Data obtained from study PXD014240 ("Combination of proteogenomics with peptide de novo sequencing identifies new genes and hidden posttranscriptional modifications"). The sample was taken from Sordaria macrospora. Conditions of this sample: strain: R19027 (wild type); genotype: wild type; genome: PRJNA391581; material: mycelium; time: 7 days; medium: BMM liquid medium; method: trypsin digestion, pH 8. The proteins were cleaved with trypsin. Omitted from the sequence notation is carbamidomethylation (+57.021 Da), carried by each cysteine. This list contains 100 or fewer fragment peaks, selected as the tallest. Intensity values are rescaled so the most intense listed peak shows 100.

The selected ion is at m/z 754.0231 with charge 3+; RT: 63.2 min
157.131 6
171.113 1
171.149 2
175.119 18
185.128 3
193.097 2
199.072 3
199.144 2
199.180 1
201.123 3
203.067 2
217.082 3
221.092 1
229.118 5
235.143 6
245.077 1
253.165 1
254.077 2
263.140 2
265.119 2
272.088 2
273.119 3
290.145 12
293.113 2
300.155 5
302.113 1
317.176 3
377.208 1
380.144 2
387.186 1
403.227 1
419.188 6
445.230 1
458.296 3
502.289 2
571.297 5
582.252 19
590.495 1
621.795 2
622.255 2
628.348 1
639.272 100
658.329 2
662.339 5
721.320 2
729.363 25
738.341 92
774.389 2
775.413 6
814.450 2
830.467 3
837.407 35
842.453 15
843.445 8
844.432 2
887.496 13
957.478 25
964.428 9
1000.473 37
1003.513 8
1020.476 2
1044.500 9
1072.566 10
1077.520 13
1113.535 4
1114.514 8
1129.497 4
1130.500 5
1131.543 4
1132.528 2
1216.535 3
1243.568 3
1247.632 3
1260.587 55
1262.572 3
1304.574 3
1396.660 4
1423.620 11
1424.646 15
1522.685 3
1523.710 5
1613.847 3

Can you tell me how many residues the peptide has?
Residues: 19.

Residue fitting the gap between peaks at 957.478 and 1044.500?
gap=87.022; residue=serine (S); residue mass=87.032

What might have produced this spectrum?
LRWDSAIDSSEYVVGYEDR (firm, 99%)

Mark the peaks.
internal VV-CO: 171.149
y1: 175.119
internal AI: 185.128
internal GY-CO: 193.097
internal SE-H2O: 199.072
internal VV: 199.144
internal ID-CO: 201.123
internal DS: 203.067
internal SE: 217.082
internal GY: 221.092
internal ID: 229.118
internal YV-CO: 235.143
internal ED: 245.077
b2-NH3: 253.165
internal YV: 263.140
internal EY-CO: 265.119
y2-NH3: 273.119
y2: 290.145
internal EY: 293.113
internal AID: 300.155
internal WD: 302.113
internal SEY: 380.144
internal DSAI: 387.186
y3: 419.188
b4: 571.297
y4: 582.252
b11-H2O^2+: 621.795
y5: 639.272
b5: 658.329
y6-NH3: 721.320
b6: 729.363
y6: 738.341
a7: 814.450
y7: 837.407
b7: 842.453
b8: 957.478
y8: 1000.473
b9: 1044.500
b10-H2O: 1113.535
b10-NH3: 1114.514
b10: 1131.543
y10: 1216.535
b11-NH3: 1243.568
b11: 1260.587
Likely co-fragmented peptide: YASRDELELLGQGTGGIVEVR [z=3] - y3 403.227, y8 830.467, y9 887.496, b9 1077.520, b11 1247.632